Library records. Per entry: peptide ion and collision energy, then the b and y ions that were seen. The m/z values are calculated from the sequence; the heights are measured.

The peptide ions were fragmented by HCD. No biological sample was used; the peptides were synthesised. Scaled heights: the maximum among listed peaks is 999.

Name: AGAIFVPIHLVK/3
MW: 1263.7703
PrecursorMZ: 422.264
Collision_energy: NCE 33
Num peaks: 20
129.07 494 b_2
147.11 151 y_1
200.10 409 b_3
246.18 67 y_2
248.67 37 y_4²⁺
305.21 16 y_5²⁺
313.19 58 b_4
353.73 858 y_6²⁺
359.27 106 y_3
403.27 67 y_7²⁺
460.26 15 b_5
476.80 3 y_8²⁺
496.32 400 y_4
559.32 5 b_6
597.37 2 y_11²⁺
609.41 115 y_5
706.46 999 y_6
805.53 139 y_7
952.60 102 y_8
1065.68 4 y_9

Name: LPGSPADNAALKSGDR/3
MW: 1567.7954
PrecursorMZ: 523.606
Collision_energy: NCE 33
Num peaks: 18
175.12 261 y_1
211.14 84 b_2
268.17 47 b_3
281.65 46 y_5²⁺
338.19 54 y_6²⁺
347.17 97 y_3
434.20 193 y_4
466.25 119 y_9²⁺
523.76 655 y_10²⁺
559.28 142 y_11²⁺
562.29 177 y_5
607.81 999 y_12²⁺
651.33 291 y_13²⁺
675.38 113 y_6
679.84 646 y_14²⁺
728.36 220 y_15²⁺
746.42 67 y_7
894.43 52 b_10

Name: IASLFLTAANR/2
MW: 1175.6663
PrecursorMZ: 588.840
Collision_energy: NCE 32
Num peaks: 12
175.12 355 y_1
185.13 456 b_2
272.16 412 b_3
289.16 68 y_2
360.20 180 y_3
431.24 238 y_4
532.28 521 y_5
645.37 677 y_6
792.44 999 y_7
905.52 118 y_8
992.55 488 y_9
1063.59 164 y_10

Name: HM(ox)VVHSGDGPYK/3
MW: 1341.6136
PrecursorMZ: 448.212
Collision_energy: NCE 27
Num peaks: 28
147.11 546 y_1
285.10 169 b_2
290.14 24 y_5²⁺
310.18 87 y_2
310.65 529 b_5²⁺
354.17 202 b_6²⁺
362.17 39 y_7²⁺
382.68 78 b_7²⁺
384.17 179 b_3
407.23 77 y_3
430.70 269 y_8²⁺
440.19 324 b_8²⁺
464.25 595 y_4
468.70 999 b_9²⁺
480.23 46 y_9²⁺
483.24 556 b_4
517.23 396 b_10²⁺
529.77 81 y_10²⁺
579.28 107 y_5
598.76 116 b_11²⁺
603.28 182 y_11²⁺
620.30 70 b_5
636.30 348 y_6
723.33 960 y_7
860.39 112 y_8
879.38 30 b_8
936.40 78 b_9
959.46 23 y_9

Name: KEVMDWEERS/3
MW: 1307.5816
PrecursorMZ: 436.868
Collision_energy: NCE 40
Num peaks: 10
106.05 137 y_1
258.14 181 b_2
262.15 266 y_2
357.21 361 b_3
391.19 999 y_3
488.25 118 b_4
520.24 968 y_4
603.28 258 b_5
706.32 190 y_5
821.34 93 y_6

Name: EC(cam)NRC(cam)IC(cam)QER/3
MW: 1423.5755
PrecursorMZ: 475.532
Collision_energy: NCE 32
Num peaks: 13
175.12 180 y_1
290.08 17 b_2
296.63 60 y_4²⁺
304.16 112 y_2
432.22 373 y_3
511.24 148 y_7²⁺
568.26 582 y_8²⁺
592.25 999 y_4
648.27 253 y_9²⁺
705.33 90 y_5
720.26 35 b_5
833.34 18 b_6
865.37 52 y_6

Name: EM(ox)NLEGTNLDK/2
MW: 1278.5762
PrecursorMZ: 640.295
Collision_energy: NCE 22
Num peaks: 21
147.11 70 y_1
262.14 176 y_2
277.09 166 b_2
375.22 64 y_3
391.13 71 b_3
445.23 4 y_8²⁺
489.27 144 y_4
502.26 55 y_9²⁺
504.21 119 b_4
575.77 51 y_10²⁺
590.31 88 y_5
633.25 74 b_5
647.34 999 y_6
690.28 5 b_6
776.38 906 y_7
791.32 9 b_7
889.46 129 y_8
905.37 4 b_8
1003.51 303 y_9
1018.45 20 b_9
1133.48 20 b_10

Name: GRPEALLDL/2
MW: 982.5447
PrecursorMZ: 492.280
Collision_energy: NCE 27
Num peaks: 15
132.10 324 y_1
214.13 52 b_2
247.13 660 y_2
256.13 15 b_5²⁺
312.68 91 b_6²⁺
360.21 45 y_3
369.22 126 b_7²⁺
426.73 76 b_8²⁺
440.23 49 b_4
473.30 5 y_4
511.26 277 b_5
624.35 999 b_6
737.43 893 b_7
770.43 10 y_7
852.46 700 b_8

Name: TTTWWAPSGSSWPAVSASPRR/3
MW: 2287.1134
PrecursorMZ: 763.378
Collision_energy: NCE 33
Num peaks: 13
175.12 113 y_1
203.10 38 b_2
470.77 23 y_9²⁺
490.23 22 b_4
563.81 28 y_10²⁺
679.35 59 y_13²⁺
722.87 61 y_14²⁺
771.39 999 y_15²⁺
806.91 604 y_16²⁺
899.95 421 y_17²⁺
940.53 67 y_9
992.99 76 y_18²⁺
1043.52 67 y_19²⁺

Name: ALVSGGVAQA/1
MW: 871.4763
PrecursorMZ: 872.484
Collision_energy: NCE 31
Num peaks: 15
185.13 368 b_2
218.11 288 y_2
284.20 204 b_3
289.15 236 y_3
371.23 141 b_4
388.22 31 y_4
428.25 48 b_5
445.24 25 y_5
485.27 999 b_6
502.26 49 y_6
584.34 405 b_7
589.29 85 y_7
655.38 179 b_8
688.36 27 y_8
783.44 42 b_9

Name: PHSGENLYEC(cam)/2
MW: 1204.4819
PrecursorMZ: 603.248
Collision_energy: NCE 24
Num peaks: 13
179.05 999 y_1
235.12 31 b_2
308.09 470 y_2
368.17 83 b_7²⁺
449.71 105 b_8²⁺
471.15 234 y_3
508.22 74 b_5
514.23 152 b_9²⁺
584.24 25 y_4
622.26 141 b_6
735.34 643 b_7
898.41 867 b_8
1027.45 914 b_9

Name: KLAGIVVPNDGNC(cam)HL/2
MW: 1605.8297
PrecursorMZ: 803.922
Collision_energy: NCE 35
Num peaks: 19
132.10 110 y_1
242.19 110 b_2
269.16 271 y_2
313.22 175 b_3
370.24 58 b_4
429.19 148 y_3
463.69 26 y_8²⁺
483.33 182 b_5
513.23 31 y_9²⁺
543.23 90 y_4
582.40 219 b_6
600.26 322 y_5
681.47 234 b_7
715.28 91 y_6
829.33 92 y_7
926.38 999 y_8
1025.45 179 y_9
1124.52 132 y_10
1365.66 41 y_13

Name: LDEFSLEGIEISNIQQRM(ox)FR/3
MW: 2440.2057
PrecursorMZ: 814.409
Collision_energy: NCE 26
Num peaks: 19
175.12 47 y_1
229.12 365 b_2
358.16 298 b_3
505.23 75 b_4
592.26 69 b_5
598.30 54 y_9²⁺
654.85 85 y_10²⁺
705.35 82 b_6
719.37 284 y_11²⁺
775.91 108 y_12²⁺
804.42 975 y_13²⁺
834.39 47 b_7
868.94 894 y_14²⁺
925.48 476 y_15²⁺
969.00 999 y_16²⁺
1004.49 20 b_9
1042.53 505 y_17²⁺
1107.05 253 y_18²⁺
1164.57 165 y_19²⁺